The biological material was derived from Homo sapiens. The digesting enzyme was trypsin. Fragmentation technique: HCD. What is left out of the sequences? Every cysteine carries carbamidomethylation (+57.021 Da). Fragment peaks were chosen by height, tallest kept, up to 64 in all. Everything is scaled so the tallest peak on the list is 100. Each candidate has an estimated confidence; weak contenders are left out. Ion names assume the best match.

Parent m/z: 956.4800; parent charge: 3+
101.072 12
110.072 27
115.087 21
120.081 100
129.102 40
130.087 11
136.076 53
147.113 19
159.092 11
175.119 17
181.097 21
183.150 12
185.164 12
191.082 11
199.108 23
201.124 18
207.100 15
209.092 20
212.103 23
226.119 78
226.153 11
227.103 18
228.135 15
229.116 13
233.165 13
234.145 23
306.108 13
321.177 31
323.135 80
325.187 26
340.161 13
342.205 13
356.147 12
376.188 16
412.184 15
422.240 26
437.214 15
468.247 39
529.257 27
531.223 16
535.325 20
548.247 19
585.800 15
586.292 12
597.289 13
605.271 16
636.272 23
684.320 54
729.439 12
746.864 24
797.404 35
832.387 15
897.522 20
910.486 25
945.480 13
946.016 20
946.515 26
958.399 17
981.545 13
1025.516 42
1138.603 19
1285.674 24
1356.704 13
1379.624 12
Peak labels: 147.113 (y1), 234.145 (y2), 321.177 (y3), 468.247 (y4), 597.289 (y5), 684.320 (y6), 797.404 (y7), 910.486 (y8), 1025.516 (y9), 1138.603 (y10), 1285.674 (y11), 1356.704 (y12), 946.016 (y17^2+), 227.103 (b2), 129.102 (y1-H2O), 130.087 (y1-NH3), 209.092 (b2-H2O), 323.135 (b3-H2O), 548.247 (b5-H2O), 605.271 (b6-H2O), 958.399 (b9-H2O), 1379.624 (b13-H2O), 746.864 (b14-H2O^2+), 199.108 (a2), 201.124 (int(LS)), 212.103 (int(PN)), 226.119 (int(PQ)), 228.135 (int(LN)), 325.187 (int(PLN)), 340.161 (int(NPQ)), 342.205 (int(LDI)), 376.188 (int(FLD)), 412.184 (int(PQGE)), 422.240 (int(PPLN)), 437.214 (int(PNPQ)), 535.325 (int(PPLNL)), 636.272 (int(PQGESH)), 101.072 (Imm-Q), 110.072 (Imm-H), 120.081 (Imm-F), 946.515 (y17^2+ isotope)
Sequence: EPNPQGESHPPLNLAFLDILSEFSSK via the M+1 peak
Match confidence: 90%
Modifications: none; Theoretical neutral mass: 2865.4185 Da; Source protein: Cohesin subunit SA-2 (STAG2, Q8N3U4); Taxon: Homo sapiens